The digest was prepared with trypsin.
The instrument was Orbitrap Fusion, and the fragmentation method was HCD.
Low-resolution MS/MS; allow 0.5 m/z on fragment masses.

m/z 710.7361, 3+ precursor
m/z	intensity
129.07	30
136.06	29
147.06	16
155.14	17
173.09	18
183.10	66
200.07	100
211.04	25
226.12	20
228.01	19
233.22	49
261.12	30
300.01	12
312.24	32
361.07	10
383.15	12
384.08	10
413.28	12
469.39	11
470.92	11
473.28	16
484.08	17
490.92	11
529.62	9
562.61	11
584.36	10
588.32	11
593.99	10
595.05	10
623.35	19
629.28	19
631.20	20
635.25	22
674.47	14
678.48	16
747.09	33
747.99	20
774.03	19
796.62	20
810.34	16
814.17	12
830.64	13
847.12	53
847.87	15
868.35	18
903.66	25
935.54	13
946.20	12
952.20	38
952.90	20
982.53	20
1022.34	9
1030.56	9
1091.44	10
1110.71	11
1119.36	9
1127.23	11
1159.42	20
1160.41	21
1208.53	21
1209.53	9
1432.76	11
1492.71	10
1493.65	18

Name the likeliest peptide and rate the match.
NLPLTVGNLNLLEHEVLNK
Confidence in the match: 99%

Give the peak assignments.
129.07 (y1-H2O) | 147.06 (y1) | 200.07 (a2) | 211.04 (b2-NH3) | 228.01 (b2) | 261.12 (y2) | 473.28 (y4) | 635.25 (y17+++) | 747.09 (y13++) | 796.62 (y14++) | 847.12 (y15++) | 868.35 (y7) | 903.66 (y16++) | 935.54 (b17++) | 952.20 (y17++) | 1208.53 (y10) | 1209.53 (y10 13C) | 1492.71 (y13)

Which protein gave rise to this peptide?
DNA polymerase alpha subunit B (XELAEV_18022123mg, A0A974D4I5), residues 129 to 147; number of other genes with the same peptide: 1.